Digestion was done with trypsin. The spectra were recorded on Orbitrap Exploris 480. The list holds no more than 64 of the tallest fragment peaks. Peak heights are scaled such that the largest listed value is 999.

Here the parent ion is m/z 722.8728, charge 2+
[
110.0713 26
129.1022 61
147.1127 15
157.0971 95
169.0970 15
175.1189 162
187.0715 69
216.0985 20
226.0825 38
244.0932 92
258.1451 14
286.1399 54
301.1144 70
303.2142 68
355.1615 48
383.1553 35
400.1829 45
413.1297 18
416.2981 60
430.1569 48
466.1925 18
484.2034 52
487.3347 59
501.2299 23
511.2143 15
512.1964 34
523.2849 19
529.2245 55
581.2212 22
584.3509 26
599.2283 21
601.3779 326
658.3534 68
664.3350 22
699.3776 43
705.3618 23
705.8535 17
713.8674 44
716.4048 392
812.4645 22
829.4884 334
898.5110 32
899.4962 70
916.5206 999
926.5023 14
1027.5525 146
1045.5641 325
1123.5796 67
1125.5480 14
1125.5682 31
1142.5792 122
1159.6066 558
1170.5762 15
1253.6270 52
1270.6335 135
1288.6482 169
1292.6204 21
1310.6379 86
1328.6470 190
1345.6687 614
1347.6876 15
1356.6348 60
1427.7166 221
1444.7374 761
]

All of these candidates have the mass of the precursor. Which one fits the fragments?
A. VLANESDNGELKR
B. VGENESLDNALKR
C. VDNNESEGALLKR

B, peptide VGENESLDNALKR. A count of matched b and y ions gives 6 for A, 18 for B and 5 for C.

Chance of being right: 0.99
Fragment assignments:
175.1189 y1
303.2142 y2
416.2981 y3
487.3347 y4
601.3779 y5
716.4048 y6
829.4884 y7
916.5206 y8
1045.5641 y9
523.2849 y9++
1159.6066 y10
1288.6482 y11
1345.6687 y12
157.0971 b2
286.1399 b3
400.1829 b4
529.2245 b5
1270.6335 b12
584.3509 y5-NH3
699.3776 y6-NH3
812.4645 y7-NH3
898.5110 y8-H2O
899.4962 y8-NH3
1027.5525 y9-H2O
1142.5792 y10-NH3
1328.6470 y12-NH3
664.3350 y12-H2O++
383.1553 b4-NH3
511.2143 b5-H2O
512.1964 b5-NH3
599.2283 b6-NH3
129.1022 a2
258.1451 a3
501.2299 a5
713.8674 prec-H2O++
1444.7374 prec
187.0715 GE internal
216.0985 EN-CO internal
226.0825 EN-H2O internal
244.0932 EN internal
301.1144 GEN internal
430.1569 GENE internal